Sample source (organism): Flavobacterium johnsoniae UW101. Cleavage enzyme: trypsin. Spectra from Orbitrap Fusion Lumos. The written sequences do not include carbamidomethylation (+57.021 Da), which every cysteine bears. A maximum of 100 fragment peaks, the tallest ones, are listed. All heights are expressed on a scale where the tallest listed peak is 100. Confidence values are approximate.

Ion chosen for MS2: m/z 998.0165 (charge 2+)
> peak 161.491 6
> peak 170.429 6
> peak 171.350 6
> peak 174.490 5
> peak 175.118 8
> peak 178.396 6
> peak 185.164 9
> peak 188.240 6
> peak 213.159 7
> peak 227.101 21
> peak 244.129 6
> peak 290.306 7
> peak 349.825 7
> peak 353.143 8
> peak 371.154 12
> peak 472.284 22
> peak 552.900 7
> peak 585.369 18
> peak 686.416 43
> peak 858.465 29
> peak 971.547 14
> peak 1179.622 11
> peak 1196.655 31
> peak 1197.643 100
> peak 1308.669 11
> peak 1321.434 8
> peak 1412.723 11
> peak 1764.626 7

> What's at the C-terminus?
Arginine [R].

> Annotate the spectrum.
y1 (175.12) | y4 (472.28) | y5 (585.37) | y6 (686.42) | y8 (858.47) | y9 (971.55) | y11 (1197.64) | y13 (1412.72) | b2 (213.16) | y11-H2O (1179.62) | y12-NH3 (1308.67) | a2 (185.16) | int. PE (227.10) | int. VSG (244.13) | int. SGPE (371.15)

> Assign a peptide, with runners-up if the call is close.
LVSGPESQPEIGN(+0.98)TLPLSR (0.99)

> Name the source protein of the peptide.
Large ribosomal subunit protein uL2 (rplB, A5FMZ7), residues 116 to 134.

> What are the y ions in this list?
y1, y4, y5, y6, y8, y9, y11 and y13.